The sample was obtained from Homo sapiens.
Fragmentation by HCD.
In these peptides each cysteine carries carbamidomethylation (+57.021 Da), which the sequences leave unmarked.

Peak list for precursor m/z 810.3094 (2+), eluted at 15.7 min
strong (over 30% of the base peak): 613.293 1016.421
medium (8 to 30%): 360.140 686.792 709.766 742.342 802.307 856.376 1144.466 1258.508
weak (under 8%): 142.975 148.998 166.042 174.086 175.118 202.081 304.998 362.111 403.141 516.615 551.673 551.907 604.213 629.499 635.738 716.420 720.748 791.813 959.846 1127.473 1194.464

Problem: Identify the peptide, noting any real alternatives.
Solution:
1. NSCNQCNEPRPED (99%)

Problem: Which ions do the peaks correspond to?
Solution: 360.140 y3, 613.293 y5, 742.342 y6, 856.376 y7, 1144.466 y9, 1258.508 y10, 709.766 y11 2+, 202.081 b2, 362.111 b3, 604.213 b5, 174.086 a2, 403.141 int CNQ

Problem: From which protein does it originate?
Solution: TATA-binding protein-associated factor 2N (TAF15, Q92804), residues 374 to 386.

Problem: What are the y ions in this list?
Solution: y3, y5, y6, y7, y9, y10 and y11.

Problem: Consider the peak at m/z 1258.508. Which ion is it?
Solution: The ion y10 accounts for m/z 1258.508: the last 10 residues (NQCNEPRPED), charge 1+.

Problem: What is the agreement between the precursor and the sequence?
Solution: Taking 810.3123 as the calculated m/z, the error equals -3.6 ppm.